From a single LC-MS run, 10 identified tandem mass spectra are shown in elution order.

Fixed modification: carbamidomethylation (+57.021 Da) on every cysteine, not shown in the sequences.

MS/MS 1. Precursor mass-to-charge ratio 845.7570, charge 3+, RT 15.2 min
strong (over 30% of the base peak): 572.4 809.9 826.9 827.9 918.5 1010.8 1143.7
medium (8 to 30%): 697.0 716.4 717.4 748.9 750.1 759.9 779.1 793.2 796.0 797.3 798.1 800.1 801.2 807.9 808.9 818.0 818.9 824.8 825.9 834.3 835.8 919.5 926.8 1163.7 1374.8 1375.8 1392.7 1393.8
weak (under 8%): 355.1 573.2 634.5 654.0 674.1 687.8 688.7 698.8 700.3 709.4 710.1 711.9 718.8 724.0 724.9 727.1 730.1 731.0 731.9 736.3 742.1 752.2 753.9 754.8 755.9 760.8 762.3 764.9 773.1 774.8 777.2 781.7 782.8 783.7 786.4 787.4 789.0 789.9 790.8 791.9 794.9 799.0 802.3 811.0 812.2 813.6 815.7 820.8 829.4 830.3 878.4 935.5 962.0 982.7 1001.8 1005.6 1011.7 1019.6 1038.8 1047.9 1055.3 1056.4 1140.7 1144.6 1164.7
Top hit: EEEKPAPAPAKEDPKPAEAAASSSK (confidence 90%)
Modified residues: none; Molecular formula: C108H175N29O41; Error: -0.3 ppm; Protein match: Uncharacterized protein (CHLRE_11g478800v5, A0A2K3D8I4)
Annotation:
mz,ion
572.4,y12++
697.0,b13++
759.9,y23+++
834.3,b8-H2O or y17-NH3++
918.5,y10
919.5,y10 isotope
926.8,y19++
962.0,y20++
1010.8,y21++
1143.7,y12
1144.6,y12 isotope
1392.7,b13
1393.8,b13 isotope

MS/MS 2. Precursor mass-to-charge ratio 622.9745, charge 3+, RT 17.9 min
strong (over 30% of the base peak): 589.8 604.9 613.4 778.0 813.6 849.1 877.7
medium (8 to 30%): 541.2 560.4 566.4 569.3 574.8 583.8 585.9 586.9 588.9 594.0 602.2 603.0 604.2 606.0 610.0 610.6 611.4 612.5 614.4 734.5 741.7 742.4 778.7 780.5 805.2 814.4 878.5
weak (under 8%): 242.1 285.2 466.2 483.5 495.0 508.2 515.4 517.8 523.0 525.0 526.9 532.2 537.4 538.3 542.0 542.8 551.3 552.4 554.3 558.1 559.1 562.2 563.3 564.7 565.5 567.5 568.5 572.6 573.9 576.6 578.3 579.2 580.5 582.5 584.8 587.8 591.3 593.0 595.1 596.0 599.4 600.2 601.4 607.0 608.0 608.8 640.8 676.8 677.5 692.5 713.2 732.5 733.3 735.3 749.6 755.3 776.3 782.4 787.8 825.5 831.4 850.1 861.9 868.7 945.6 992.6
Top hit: IGAASDEEEGEAKPAAPPK (confidence 99%)
Modified residues: none; Molecular formula: C79H127N21O31; Error: +0.5 ppm; Protein match: Scaffold protein Nfu/NifU N-terminal domain-containing protein (CHLRE_12g504150v5, A0A2K3D318)
Annotation:
mz,ion
515.4,b6
566.4,y17+++
612.5,y12++
734.5,y14++
778.0,y15++
813.6,y16++
849.1,y17++
877.7,y18++

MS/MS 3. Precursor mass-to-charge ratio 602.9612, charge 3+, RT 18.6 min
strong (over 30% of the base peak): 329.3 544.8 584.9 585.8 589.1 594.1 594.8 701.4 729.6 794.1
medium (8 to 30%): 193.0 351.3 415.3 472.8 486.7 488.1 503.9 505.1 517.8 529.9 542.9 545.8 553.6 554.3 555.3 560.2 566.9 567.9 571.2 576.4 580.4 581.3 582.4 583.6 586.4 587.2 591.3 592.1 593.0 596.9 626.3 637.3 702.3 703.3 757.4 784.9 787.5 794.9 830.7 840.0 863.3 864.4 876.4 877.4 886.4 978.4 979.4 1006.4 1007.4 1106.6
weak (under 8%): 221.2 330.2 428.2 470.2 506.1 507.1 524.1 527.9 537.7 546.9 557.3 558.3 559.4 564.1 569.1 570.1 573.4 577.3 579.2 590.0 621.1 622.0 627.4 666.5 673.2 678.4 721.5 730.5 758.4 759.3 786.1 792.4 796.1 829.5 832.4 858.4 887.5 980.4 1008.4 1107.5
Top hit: GYEMRPEDKPVEAASK (confidence 99%)
Modified residues: none; Molecular formula: C77H123N21O27S; Error: -0.0 ppm; Protein match: Uncharacterized protein (CHLRE_02g111450v5, A8I382)
Annotation:
mz,ion
193.0,a2
221.2,b2
351.3,y7++
415.3,y8++
472.8,y9++
505.1,y5
506.1,y5 isotope
529.9,y14+++
544.8,b9-H2O++
553.6,b9++
637.3,b5
701.4,y7
702.3,y7 isotope
729.6,y13++
787.5,b14++
794.1,y14++
829.5,y8
863.3,b7
864.4,b7 isotope
978.4,b8
979.4,b8 isotope
1106.6,b9
1107.5,b9 isotope

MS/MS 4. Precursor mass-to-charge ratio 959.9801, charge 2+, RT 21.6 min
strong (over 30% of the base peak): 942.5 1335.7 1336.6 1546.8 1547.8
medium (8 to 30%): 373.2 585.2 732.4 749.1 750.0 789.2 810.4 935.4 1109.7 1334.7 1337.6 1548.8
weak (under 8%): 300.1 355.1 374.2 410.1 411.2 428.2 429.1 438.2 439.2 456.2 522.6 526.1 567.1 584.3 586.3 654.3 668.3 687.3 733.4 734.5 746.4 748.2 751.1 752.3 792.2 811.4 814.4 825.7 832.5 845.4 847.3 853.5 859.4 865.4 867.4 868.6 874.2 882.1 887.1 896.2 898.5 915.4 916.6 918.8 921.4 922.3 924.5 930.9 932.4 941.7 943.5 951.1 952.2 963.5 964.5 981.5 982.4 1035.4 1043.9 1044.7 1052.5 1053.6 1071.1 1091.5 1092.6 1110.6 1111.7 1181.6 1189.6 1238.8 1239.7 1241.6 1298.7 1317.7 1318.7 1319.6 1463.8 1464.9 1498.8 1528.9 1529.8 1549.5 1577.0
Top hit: GVGELKPGENQPQPDPEK (confidence 99%)
Modified residues: none; Molecular formula: C82H131N23O30; Error: +1.3 ppm; Protein match: Uncharacterized protein (CHLRE_06g259850v5, A8HXM1)
Annotation:
mz,ion
355.1,y3-H2O
373.2,y3
374.2,y3 isotope
428.2,a5
438.2,b5-H2O
456.2,b5
584.3,b6
585.2,y5
586.3,y5 isotope
732.4,y13++
789.2,y14++
810.4,y7
811.4,y7 isotope
853.5,y15++
867.4,b9
882.1,y16++
951.1,precursor-H2O++
963.5,b10-H2O
981.5,b10
1052.5,y9
1053.6,y9 isotope
1091.5,b11-H2O
1109.7,b11
1110.6,b11 isotope
1181.6,y10
1189.6,b12-NH3
1318.7,y12-NH3
1319.6,y12-NH3 isotope
1334.7,b13
1335.7,y12
1336.6,y12 isotope
1463.8,y13
1464.9,y13 isotope
1529.8,b15-NH3
1546.8,b15
1547.8,b15 isotope

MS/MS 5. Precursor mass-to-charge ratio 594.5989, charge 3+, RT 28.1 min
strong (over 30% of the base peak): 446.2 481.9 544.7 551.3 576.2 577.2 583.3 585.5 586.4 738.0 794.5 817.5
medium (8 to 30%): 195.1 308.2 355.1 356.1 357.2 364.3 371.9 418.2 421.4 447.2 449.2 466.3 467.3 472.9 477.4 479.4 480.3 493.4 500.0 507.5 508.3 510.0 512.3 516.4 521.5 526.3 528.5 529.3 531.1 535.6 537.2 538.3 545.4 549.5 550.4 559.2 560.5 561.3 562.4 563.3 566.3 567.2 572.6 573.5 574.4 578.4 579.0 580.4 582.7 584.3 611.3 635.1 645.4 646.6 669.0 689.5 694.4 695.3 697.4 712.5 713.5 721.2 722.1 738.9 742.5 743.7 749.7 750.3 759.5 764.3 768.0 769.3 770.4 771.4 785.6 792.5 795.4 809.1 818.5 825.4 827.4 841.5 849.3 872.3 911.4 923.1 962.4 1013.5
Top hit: GHISGCTGGWWHPSDK (confidence 99%)
Modified residues: only the fixed ones; Molecular formula: C78H108N24O23S; Error: +0.5 ppm; Protein match: Uncharacterized protein (CHLRE_04g217750v5, A0A2K3DTD7)
Annotation:
mz,ion
195.1,b2
308.2,b3
446.2,y4
447.2,y4 isotope
583.3,y5
584.3,y5 isotope
585.5,y10++
669.0,b12++
694.4,y12++
738.0,y13++
769.3,y6
794.5,y14++
827.4,b9
1013.5,b10

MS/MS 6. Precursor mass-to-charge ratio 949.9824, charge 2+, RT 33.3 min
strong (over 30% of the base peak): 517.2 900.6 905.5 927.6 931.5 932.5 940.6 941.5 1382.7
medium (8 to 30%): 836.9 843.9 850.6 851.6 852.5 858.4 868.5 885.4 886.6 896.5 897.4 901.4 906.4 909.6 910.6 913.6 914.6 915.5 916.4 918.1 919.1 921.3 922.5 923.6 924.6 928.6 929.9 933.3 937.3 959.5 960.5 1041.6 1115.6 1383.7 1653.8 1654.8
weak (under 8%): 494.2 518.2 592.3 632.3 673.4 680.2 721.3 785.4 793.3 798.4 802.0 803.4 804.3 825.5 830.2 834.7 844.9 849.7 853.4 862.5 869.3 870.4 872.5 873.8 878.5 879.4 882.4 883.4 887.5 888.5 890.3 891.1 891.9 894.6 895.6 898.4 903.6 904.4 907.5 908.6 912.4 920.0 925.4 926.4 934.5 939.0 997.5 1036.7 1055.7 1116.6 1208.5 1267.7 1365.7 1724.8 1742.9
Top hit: RLGVLTNADTPEDAAEAR (confidence 90%)
Modified residues: none; Molecular formula: C78H131N25O30; Error: +0.5 ppm; Protein match: pyruvate, phosphate dikinase (CHLRE_17g734548v5, A0A2K3CR97)
Annotation:
mz,ion
517.2,y5
518.2,y5 isotope
632.3,y6
825.5,b8
858.4,y8
923.6,b9-NH3
924.6,b9-NH3 isotope
940.6,b9
959.5,y9
960.5,y9 isotope
1041.6,b10
1267.7,b12
1365.7,b13-NH3
1382.7,b13
1383.7,b13 isotope
1653.8,b16
1654.8,b16 isotope
1742.9,y17

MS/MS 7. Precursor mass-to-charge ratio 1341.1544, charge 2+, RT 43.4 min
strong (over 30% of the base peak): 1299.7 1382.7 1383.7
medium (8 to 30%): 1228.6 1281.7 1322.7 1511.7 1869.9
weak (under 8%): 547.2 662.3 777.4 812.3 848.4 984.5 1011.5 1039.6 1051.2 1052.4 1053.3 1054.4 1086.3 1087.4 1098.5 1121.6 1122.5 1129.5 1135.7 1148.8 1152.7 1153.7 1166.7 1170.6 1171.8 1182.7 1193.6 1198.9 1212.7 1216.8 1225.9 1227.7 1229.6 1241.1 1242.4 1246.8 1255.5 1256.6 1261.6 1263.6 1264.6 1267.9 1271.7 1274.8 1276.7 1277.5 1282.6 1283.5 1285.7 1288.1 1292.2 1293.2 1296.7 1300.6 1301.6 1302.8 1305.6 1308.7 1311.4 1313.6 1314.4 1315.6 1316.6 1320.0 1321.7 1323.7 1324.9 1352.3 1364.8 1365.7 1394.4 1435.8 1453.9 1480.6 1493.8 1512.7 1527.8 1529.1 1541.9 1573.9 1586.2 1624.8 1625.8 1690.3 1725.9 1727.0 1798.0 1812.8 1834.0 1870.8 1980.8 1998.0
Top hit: VAGGGVTAAQGSTLEPGPPSVADDAVDSR (confidence 99%)
Modified residues: none; Molecular formula: C111H181N33O44; Error: +0.1 ppm; Protein match: Vacuolar protein sorting-associated protein 54 (CHLRE_02g087551v5, A0A2K3E109)
Annotation:
mz,ion
547.2,y5
662.3,y6
777.4,y7
848.4,y8
1039.6,b13-H2O
1152.7,b14-H2O
1170.6,b14
1171.8,b14 isotope
1228.6,y12
1229.6,y12 isotope
1281.7,b15-H2O
1285.7,y13
1299.7,b15
1300.6,b15 isotope
1364.8,y14-H2O
1382.7,y14
1383.7,y14 isotope
1435.8,b17-H2O
1453.9,b17
1493.8,y15-H2O
1511.7,y15
1512.7,y15 isotope
1624.8,y16
1625.8,y16 isotope
1725.9,y17
1727.0,y17 isotope
1834.0,b21
1869.9,y19
1870.8,y19 isotope
1998.0,y20

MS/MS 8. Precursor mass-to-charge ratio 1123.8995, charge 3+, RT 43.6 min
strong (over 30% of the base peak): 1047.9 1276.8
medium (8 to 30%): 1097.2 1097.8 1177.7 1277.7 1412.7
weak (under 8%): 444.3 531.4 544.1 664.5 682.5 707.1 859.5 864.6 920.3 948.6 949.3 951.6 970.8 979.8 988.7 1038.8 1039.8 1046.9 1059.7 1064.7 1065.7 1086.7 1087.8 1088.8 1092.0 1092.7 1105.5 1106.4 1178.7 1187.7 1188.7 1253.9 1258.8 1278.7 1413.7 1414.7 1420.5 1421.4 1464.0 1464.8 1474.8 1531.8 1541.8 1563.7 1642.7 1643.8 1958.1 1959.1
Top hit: VVEHEAAQSLIVPTGPVTEPGAAGAEEAQSPEAK (confidence 99%)
Modified residues: none; Molecular formula: C145H233N39O53; Error: +0.9 ppm; Protein match: Flagellar associated protein (CHLRE_16g668150v5, A0A2K3CUF3)
Annotation:
mz,ion
444.3,y4
531.4,y5
707.1,y15++
859.5,y8
920.3,y19++
979.8,b19++
1047.9,y22++
1064.7,b10
1065.7,b10 isotope
1097.2,y23++
1177.7,b11
1178.7,b11 isotope
1187.7,y12
1188.7,y12 isotope
1276.8,b12
1277.7,b12 isotope
1412.7,y15
1413.7,y15 isotope
1420.5,b29++
1464.0,b30++
1541.8,y16
1642.7,y17
1643.8,y17 isotope

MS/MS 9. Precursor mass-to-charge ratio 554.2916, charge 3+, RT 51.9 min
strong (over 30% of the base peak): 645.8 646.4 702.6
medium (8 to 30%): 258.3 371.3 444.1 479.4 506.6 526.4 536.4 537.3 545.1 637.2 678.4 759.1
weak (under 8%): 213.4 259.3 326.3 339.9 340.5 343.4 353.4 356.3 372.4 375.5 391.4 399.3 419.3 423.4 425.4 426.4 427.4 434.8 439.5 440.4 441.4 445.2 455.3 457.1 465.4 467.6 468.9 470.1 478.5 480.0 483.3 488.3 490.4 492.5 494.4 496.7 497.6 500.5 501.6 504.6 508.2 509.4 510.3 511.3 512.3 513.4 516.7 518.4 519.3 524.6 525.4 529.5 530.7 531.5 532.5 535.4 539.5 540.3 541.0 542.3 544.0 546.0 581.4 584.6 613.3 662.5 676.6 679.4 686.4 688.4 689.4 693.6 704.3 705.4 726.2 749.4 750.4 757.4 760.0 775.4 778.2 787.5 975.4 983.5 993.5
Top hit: SGLLWFAHAPSFTAR (confidence 99%)
Modified residues: none; Molecular formula: C79H113N21O19; Error: +0.5 ppm; Protein match: 1-phosphatidylinositol 4-kinase (CHLRE_05g245550v5, A0A2K3DS70)
Annotation:
mz,ion
258.3,b3
371.3,b4
372.4,b4 isotope
444.1,y8++
479.4,y9++
494.4,y4
506.6,y13+++
541.0,b10++
581.4,y5
637.2,y11-H2O++ or y11-NH3++
645.8,y11++
678.4,y6
679.4,y6 isotope
702.6,y12++
704.3,b6
705.4,b6 isotope
749.4,y7
750.4,y7 isotope
759.1,y13++
787.5,y14++

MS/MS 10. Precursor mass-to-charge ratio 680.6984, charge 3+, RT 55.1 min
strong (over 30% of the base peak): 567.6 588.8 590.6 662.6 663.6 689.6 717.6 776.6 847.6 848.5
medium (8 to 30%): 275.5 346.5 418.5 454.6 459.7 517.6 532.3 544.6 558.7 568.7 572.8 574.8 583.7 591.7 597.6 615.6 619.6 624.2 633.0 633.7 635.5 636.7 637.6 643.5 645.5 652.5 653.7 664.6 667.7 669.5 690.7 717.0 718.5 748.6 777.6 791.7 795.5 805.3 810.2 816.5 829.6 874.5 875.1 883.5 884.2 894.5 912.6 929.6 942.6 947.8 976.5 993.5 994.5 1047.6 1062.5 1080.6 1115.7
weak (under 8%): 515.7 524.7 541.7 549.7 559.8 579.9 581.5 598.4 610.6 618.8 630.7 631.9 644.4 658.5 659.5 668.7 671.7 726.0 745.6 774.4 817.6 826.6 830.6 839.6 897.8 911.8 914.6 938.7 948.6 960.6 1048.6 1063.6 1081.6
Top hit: KFVAAFDDVSIASVMLAGAK (confidence 99%)
Modified residues: none; Molecular formula: C93H150N22O27S; Error: -1.4 ppm; Protein match: Profilin (CHLRE_10g427250v5, Q94KS3)
Annotation:
mz,ion
275.5,y3
346.5,y4
517.6,b5
524.7,y11++
588.8,b11-H2O++
590.6,y6
591.7,y6 isotope
597.6,b11++
633.0,b12++
689.6,y7
690.7,y7 isotope
726.0,b14++
776.6,y8
777.6,y8 isotope
791.7,b15++
847.6,y9
848.5,y9 isotope
883.5,y18++ or b17++
894.5,b8
947.8,b19++ or y19-H2O++
960.6,y10
1047.6,y11
1048.6,y11 isotope
1080.6,b10
1081.6,b10 isotope

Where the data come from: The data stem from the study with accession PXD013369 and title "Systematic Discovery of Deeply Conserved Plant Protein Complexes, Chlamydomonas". Species of origin: Chlamydomonas reinhardtii. Sample details: run type: fraction series; material: whole cells; fraction: 50. Proteolysis was carried out with trypsin. The experiment used CID for fragmentation. Fragments were measured at unit resolution, so match them within 0.5 m/z.